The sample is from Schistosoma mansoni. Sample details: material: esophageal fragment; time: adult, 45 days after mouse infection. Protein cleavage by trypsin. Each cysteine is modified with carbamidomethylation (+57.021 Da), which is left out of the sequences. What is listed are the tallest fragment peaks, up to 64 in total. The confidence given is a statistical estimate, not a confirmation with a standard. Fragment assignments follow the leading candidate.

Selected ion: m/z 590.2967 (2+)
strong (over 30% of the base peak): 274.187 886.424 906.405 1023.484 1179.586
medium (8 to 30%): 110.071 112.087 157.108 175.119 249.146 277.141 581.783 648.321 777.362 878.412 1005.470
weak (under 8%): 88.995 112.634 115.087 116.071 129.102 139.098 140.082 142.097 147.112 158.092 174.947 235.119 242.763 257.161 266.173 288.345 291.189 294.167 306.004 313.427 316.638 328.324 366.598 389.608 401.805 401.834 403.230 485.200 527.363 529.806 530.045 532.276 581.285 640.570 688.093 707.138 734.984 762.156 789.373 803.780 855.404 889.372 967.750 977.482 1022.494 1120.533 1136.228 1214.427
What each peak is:
110.07,immonium H
112.09,immonium R-NH3
157.11,y1-H2O
158.09,y1-NH3
175.12,y1
235.12,int(HP)
257.16,y2-NH3
266.17,a2
274.19,y2
277.14,b2-NH3
294.17,b2
403.23,y3
532.28,y4
581.78,prec-NH3²⁺
648.32,b5
777.36,b6
789.37,y6
878.41,a7
886.42,y7
889.37,b7-NH3
906.41,b7
977.48,a8
1005.47,b8
1023.48,y8
1179.59,prec
ID: RHPQEEEVR
Confidence in the match: 99%
Modifications: none | Elemental formula: C48H78N18O17 | Mass error: -0.3 ppm | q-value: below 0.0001 | Protein: Spectrin beta chain (A0A3Q0KNV9) | Organism: Schistosoma mansoni